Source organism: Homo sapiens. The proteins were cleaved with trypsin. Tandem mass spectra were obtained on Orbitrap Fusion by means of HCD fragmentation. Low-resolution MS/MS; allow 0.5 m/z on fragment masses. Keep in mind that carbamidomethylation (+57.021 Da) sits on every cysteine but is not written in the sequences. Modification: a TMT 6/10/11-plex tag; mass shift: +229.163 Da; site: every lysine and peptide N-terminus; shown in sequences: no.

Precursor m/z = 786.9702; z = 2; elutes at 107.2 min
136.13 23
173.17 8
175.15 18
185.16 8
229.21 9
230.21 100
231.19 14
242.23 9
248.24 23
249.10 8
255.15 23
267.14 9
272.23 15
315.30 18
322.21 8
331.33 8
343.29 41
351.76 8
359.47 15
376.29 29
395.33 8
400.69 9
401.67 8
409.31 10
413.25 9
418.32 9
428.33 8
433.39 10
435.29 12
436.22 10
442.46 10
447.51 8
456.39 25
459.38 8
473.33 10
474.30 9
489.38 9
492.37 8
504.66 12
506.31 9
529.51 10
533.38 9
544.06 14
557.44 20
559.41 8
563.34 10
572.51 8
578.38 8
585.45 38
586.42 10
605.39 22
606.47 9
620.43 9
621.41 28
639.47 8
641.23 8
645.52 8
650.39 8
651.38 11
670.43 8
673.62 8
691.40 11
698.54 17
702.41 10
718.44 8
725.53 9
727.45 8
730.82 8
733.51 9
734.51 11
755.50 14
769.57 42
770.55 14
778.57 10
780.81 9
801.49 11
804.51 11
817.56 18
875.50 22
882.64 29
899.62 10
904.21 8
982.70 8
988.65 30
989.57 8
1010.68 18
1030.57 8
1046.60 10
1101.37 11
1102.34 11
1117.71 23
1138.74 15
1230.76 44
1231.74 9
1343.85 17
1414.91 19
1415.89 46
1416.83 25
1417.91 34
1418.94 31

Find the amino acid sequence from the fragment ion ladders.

The precursor appears at m/z 786.9702 with charge 2+; its neutral mass is 1571.926 Da.

We read the y series from the C-terminus, starting from water plus a proton (19.018):
y1 175.15: +156.13 = R
y2 272.23: +97.08 = P
y3 435.29: +163.06 = Y
y4 563.34: +128.05 = Q
y5 691.40: +128.06 = Q
y6 804.51: +113.11 = L/I
y7 875.50: +70.99 = A
y8 988.65: +113.15 = L/I
y9 1117.71: +129.06 = E
y10 1230.76: +113.05 = L/I
The gap from the last y ion to the whole peptide (MH+) is 342.17, which corresponds to L/I with the terminal +229.16

b series, reading in from the N-terminus, initial value a proton (1.007):
b1 343.29: +342.28 = L/I with the terminal +229.16
b2 456.39: +113.10 = L/I
b3 585.45: +129.06 = E
b4 698.54: +113.09 = L/I
b5 769.57: +71.03 = A
b6 882.64: +113.07 = L/I
b7 1010.68: +128.04 = Q
b8 1138.74: +128.06 = Q
Subtract the last b ion from the whole peptide (MH+, less water): 416.18 = a stretch of undetermined residues

The matching peptide is LLELALQQYPR; 1571.924 Da is its calculated mass. The mass differences alone cannot distinguish L from I.

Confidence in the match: confident, 99%
Annotation: 136.13 Y immonium, 175.15 y1+, 272.23 y2+, 315.30 a1+, 343.29 b1+, 428.33 a2+, 435.29 y3+, 456.39 b2+, 557.44 a3+, 559.41 y9++, 563.34 y4+, 585.45 b3+, 586.42 b3+ isotope, 670.43 a4+, 691.40 y5+, 698.54 b4+, 769.57 b5+, 770.55 b5+ isotope, 804.51 y6+, 875.50 y7+, 882.64 b6+, 982.70 a7+, 988.65 y8+, 989.57 y8+ isotope, 1010.68 b7+, 1117.71 y9+, 1138.74 b8+, 1230.76 y10+, 1231.74 y10+ isotope